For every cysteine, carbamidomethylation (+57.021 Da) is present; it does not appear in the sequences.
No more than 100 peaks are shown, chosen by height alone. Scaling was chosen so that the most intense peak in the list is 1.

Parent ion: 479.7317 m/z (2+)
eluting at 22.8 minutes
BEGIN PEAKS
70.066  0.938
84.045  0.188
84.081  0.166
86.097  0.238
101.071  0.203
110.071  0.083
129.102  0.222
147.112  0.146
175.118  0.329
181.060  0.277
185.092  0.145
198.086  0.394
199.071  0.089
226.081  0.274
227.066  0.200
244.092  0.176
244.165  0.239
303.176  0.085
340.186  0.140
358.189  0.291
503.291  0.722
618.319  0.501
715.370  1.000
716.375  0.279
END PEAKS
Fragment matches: [(175.118, "y1 +R"), (303.176, "y2 +Q"), (503.291, "y4 +SL"), (618.319, "y5 +D"), (715.370, "y6 +P"), (358.189, "y6^2"), (244.092, "b2 +QD"), (226.081, "b2-H2O"), (227.066, "b2-NH3"), (101.071, "a1"), (70.066, "imm(P)"), (84.045, "imm(Q-NH3)"), (86.097, "imm(L/I)"), (716.375, "y6+i")]
Suggested sequence: QDPDSLQR
Chance of being right: 99%
Modified residues: none | Chemical formula: C38H63N13O16 | Error: -2.8 ppm | Explained intensity: 74% | Backbone bonds with an ion: 5 of 7 | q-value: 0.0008 | Source protein: Farnesyl pyrophosphate synthase (FDPS, Q8WMY2) | Residues the ladder does not order: Q1-D2, S5-L6

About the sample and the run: The sample under study is from Bos taurus. Sample conditions: strain: TBL20 (BL20 infected with Theileria annulata Hissar); material: extracellular vesicles from culture supernatant; treatment: Theileria annulata infection; time: 12 hours conditioning; medium: RPMI with 20% EV-depleted fetal calf serum; extract: ultracentrifugation EV pellet, tryptic digest. The enzyme used for digestion was trypsin. The mass spectrometer used for acquisition was Q Exactive.